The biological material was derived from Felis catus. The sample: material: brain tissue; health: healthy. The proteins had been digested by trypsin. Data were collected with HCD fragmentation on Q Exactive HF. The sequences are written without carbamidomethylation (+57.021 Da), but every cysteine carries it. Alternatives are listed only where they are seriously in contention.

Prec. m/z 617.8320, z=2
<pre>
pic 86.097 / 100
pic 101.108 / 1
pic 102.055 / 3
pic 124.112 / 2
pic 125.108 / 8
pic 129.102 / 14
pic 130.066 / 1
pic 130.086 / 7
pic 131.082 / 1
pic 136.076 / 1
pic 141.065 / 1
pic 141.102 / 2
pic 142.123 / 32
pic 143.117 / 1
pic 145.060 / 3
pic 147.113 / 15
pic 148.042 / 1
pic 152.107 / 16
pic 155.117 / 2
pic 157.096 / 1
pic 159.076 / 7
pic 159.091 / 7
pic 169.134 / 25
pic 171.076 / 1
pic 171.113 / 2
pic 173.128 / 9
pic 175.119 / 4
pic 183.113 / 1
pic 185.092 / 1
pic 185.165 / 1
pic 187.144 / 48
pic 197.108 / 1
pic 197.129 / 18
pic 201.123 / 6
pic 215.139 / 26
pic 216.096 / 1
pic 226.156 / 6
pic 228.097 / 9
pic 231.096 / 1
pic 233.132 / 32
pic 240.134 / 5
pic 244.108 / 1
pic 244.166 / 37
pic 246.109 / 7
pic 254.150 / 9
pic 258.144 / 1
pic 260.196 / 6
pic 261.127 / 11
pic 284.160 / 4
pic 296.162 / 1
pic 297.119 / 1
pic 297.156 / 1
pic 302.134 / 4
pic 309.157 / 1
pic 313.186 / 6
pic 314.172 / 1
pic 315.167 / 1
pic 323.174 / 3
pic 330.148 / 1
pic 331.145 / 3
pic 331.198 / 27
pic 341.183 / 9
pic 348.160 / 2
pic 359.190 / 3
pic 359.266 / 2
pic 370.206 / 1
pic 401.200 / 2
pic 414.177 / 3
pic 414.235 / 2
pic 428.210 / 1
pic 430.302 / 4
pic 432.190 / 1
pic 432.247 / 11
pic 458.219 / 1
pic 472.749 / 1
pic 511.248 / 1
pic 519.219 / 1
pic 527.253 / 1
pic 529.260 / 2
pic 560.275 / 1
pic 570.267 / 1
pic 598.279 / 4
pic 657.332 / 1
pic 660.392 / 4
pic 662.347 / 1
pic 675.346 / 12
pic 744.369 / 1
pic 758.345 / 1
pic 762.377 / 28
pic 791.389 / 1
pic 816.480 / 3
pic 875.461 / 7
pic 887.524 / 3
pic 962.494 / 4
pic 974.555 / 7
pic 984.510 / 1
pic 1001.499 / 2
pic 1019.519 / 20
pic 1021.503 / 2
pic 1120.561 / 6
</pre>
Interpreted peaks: 86.097 imm. L/I | 101.108 imm. K | 102.055 imm. E | 129.102 y1-H2O | 130.086 y1-NH3 | 147.113 y1 | 197.129 b2-CH4SO | 216.096 SAG internal | 233.132 a2 | 240.134 GVT-H2O internal | 258.144 GVT internal | 260.196 y2 | 261.127 b2 | 284.160 b3-CH4SO | 302.134 TEA internal | 315.167 SAGV internal | 330.148 b3-H2O | 348.160 b3 | 359.266 y3 | 401.200 VTEA internal | 430.302 y4 | 660.392 y6 | 816.480 y8 | 887.524 y9 | 974.555 y10
Sequence: M(ox)LSAGVTEAVLK - probable, 90%
PTMs: oxidation on M1 | Bonds covered: 8 of 11 | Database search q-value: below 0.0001 | Protein match: Rap1 GTPase-GDP dissociation stimulator 1 (RAP1GDS1, A0ABI7Y9G1) | Measured neutral mass: 1233.649 Da
Further peaks fit a co-eluting peptide: LTGSLSGWTSPK, charge 2, m/z 617.33; its peaks: 215.139 b2 | 244.166 y2 | 331.198 y3 | 359.190 b4 | 432.247 y4 | 675.346 y6 | 762.377 y7 | 875.461 y8 | 962.494 y9 | 1019.519 y10 | 1120.561 y11